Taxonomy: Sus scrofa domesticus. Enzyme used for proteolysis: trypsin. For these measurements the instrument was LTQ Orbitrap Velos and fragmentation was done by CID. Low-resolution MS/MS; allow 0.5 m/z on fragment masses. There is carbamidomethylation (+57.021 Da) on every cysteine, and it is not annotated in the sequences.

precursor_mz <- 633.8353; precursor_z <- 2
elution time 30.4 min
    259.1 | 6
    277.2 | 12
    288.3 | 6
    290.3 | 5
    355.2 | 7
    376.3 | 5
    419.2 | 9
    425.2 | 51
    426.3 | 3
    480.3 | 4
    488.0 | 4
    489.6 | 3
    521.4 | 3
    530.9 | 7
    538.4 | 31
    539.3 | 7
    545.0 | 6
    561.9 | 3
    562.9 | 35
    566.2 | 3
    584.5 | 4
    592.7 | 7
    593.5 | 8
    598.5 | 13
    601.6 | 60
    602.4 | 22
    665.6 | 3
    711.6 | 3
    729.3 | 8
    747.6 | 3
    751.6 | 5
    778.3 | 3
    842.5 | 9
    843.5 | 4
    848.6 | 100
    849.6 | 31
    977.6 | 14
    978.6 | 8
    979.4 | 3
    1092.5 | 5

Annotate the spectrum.
y2+ 288.3; y3+ 425.2; y4+ 538.4; y6+ 751.6; y6++ 376.3; y7+ 848.6; y8+ 977.6; y9++ 562.9; y10++ 598.5; b3+ 290.3; b4+ 419.2; b7+ 729.3; b8+ 842.5; b10+ 1092.5; y4-NH3+ 521.4; a6+ 602.4; y3+ iso1 426.3; y4+ iso1 539.3; b8+ iso1 843.5; y7+ iso1 849.6; y8+ iso1 978.6

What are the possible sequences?
1. AAM[Oxidation]EPNVIHIR - very strong, 99%

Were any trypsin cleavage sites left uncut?
No missed sites.